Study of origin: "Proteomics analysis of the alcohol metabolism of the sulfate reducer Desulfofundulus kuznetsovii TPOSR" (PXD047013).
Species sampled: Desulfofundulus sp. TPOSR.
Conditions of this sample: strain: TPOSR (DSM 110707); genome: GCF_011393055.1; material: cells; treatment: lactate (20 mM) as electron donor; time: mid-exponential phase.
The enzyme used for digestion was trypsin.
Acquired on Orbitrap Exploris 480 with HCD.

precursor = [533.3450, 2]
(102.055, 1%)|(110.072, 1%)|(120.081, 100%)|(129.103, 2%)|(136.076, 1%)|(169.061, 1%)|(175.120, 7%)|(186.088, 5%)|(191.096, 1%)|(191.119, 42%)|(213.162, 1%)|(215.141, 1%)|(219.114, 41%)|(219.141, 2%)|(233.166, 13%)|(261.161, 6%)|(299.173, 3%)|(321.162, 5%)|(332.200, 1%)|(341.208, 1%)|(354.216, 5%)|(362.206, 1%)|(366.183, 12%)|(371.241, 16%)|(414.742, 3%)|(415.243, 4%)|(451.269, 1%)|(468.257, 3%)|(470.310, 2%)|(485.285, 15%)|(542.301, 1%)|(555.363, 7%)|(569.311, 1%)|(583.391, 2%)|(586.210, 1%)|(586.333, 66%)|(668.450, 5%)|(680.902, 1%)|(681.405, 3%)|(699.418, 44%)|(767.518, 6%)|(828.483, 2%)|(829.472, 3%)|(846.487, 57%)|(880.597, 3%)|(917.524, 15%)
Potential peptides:
  GQIVLPVALR (probable)
Modifications: none | Intensity explained: 7% | Order not shown by the fragments: G1-Q2, P6-L9
What each peak is:
169.061,b2-17
175.120,y1
186.088,b2
299.173,b3
555.363,y5
668.450,y6
767.518,y7
880.597,y8
Another precursor seems to contribute: FAFLTNPVR [z=2] - b2 219.114, b3 366.183, y3 371.241, y4 485.285, y5 586.333, y6 699.418, y7 846.487, y8 917.524